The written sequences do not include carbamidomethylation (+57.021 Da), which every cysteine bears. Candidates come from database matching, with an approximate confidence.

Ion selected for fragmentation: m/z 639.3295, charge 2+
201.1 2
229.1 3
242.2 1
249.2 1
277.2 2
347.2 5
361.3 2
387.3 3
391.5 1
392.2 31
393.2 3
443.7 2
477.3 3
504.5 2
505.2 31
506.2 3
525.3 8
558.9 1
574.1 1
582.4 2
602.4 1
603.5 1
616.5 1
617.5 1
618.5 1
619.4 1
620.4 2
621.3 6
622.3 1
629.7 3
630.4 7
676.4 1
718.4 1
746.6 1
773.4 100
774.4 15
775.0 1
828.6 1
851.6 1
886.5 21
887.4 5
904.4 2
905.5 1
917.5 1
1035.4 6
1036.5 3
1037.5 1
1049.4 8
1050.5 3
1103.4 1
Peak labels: 201.1 (a2), 229.1 (b2), 387.3 (y6 2+), 392.2 (b3), 393.2 (b3 13C), 477.3 (a4), 505.2 (b4), 506.2 (b4 13C), 525.3 (y8 2+), 602.4 (b5), 630.4 (precursor-H2O 2+), 773.4 (y6), 774.4 (y6 13C), 886.5 (y7), 887.4 (y7 13C), 917.5 (b8), 1049.4 (y8), 1050.5 (y8 13C)
Best candidate: DLYLPSDLWR
Estimated confidence: high
PTMs: none | Error: -0.6 ppm | Precursor neutral mass: 1276.644 Da | Residues whose order the peaks leave open: D1-L2, S6-L8, W9-R10

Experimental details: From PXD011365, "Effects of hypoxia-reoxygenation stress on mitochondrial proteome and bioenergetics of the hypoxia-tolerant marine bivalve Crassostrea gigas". The sample was taken from Magallana gigas. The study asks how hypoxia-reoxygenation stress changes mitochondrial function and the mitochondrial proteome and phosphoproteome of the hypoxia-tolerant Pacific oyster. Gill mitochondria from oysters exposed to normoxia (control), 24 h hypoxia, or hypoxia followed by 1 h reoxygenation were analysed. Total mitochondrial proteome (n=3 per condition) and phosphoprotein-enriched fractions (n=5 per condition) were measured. Digestion of the proteins employed trypsin. Low-resolution MS/MS; allow 0.5 m/z on fragment masses.